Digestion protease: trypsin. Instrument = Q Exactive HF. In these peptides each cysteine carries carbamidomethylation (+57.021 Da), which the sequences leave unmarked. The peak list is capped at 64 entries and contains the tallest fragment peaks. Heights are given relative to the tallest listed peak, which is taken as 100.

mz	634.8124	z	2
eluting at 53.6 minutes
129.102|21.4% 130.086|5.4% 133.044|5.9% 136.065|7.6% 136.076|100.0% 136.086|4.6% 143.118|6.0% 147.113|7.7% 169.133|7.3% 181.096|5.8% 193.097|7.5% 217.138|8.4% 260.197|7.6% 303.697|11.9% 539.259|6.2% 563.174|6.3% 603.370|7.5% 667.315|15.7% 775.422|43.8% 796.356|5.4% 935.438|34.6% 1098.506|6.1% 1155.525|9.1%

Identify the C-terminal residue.
Lysine, i.e. K.

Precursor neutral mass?
First m/z − 1.00728, then × 2: 1267.610 Da.

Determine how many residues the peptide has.
Peptide length = 11 residues.

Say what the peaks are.
y1 +K	147.113
y2 +L	260.197
y5 +TEI	603.370
y7 +GD	775.422
y8 +C	935.438
y9 +Y	1098.506
y10 +G	1155.525
y1-H2O	129.102
y1-NH3	130.086
a2	143.118
Imm-C(cam)	133.044
Imm-Y	136.076

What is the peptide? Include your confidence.
LGYCGDTEILK
Probability correct: 99%

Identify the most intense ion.
m/z 136.076 is identified as Imm-Y, representing the immonium ion of tyrosine.

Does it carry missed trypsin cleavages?
None.

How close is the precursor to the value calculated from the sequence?
Calculated m/z: 634.8132; error: -1.3 ppm.